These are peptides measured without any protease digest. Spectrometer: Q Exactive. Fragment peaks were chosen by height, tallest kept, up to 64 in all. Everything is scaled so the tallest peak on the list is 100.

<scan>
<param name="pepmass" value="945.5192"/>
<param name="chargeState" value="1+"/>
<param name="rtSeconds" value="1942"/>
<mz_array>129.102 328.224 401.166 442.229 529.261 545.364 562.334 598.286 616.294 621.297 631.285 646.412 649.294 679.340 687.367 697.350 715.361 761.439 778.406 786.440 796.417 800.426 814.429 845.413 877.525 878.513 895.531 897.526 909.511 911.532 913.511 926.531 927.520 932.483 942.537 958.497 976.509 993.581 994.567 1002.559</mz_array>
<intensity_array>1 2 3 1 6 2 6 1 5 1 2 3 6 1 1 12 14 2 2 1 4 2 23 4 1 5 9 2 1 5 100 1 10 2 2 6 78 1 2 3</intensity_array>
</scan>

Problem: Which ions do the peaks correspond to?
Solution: b4 at 401.166, int. PDTK at 442.229, b5 at 529.261, y5 at 545.364, b6-H2O at 598.286, b6 at 616.294, y6 at 646.412, a7 at 687.367, b7-H2O at 697.350, b7 at 715.361, y7 at 761.439, b8-H2O at 796.417, b8 at 814.429, precursor-H2O at 927.520

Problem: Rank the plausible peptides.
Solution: SPDTKSVVL
Conf.: 90%

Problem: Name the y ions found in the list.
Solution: y5, y6 and y7.

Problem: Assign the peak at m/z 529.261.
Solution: m/z 529.261 is due to b5, that is, the first 5 residues (SPDTK), charge 1+.

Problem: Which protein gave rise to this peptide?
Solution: TBC1 domain family member 4 (TBC1D4, O60343), residues 370 to 378.

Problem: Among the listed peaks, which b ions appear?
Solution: b4, b5, b6, b7 and b8.